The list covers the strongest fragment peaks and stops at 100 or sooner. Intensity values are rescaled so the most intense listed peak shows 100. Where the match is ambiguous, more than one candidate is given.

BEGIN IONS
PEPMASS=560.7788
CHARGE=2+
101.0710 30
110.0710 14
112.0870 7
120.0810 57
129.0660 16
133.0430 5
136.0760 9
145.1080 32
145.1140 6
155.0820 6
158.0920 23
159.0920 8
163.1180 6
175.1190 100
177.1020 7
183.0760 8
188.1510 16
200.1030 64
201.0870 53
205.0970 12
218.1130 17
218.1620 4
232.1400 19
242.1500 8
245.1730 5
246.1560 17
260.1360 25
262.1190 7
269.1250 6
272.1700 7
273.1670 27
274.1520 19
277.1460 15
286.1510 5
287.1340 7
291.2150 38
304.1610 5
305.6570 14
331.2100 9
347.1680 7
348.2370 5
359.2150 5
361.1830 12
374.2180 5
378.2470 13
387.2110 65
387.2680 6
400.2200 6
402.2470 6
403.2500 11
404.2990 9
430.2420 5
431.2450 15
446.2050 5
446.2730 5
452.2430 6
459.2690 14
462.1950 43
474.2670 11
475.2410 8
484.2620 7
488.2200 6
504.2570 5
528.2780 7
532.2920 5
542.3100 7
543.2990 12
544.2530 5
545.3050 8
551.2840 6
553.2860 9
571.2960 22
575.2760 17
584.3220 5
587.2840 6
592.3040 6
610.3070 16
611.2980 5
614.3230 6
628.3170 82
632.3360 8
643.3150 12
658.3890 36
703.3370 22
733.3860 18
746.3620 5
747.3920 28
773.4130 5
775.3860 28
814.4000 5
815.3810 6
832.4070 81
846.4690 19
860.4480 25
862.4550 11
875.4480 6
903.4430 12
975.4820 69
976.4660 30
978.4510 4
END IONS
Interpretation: (+144.10)-QNPSGFGAQA (prob. 0.99)
Modified residues: an iTRAQ 4-plex tag on the N-terminus
Calculated mass: 1119.5431 Da
Explained intensity: 41%
Cleavages seen: 8 of 9
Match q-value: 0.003
Residues whose order the peaks leave open: Q9-A10
Assigned peaks: 101.0710 imm. Q, 120.0810 imm. F, 145.1080 tag ion, 200.1030 y2-H2O, 201.0870 y2-NH3, 218.1130 y2, 245.1730 a1, 262.1190 GFG internal, 273.1670 b1, 359.2150 a2, 387.2110 b2, 446.2050 PSGFG internal, 484.2620 b3, 543.2990 a4, 553.2860 b4-H2O, 571.2960 b4, 610.3070 b5-H2O, 628.3170 b5, 747.3920 a6, 775.3860 b6, 814.4000 b7-H2O, 815.3810 b7-NH3, 832.4070 b7, 875.4480 a8, 903.4430 b8

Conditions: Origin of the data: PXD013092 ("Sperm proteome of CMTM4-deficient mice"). The origin of the sample is Mus musculus. Recorded for this sample: material: sperm; itraq mix: Cmtm4 knockout and wild type. For digestion, trypsin was used. Spectra were acquired on Q Exactive.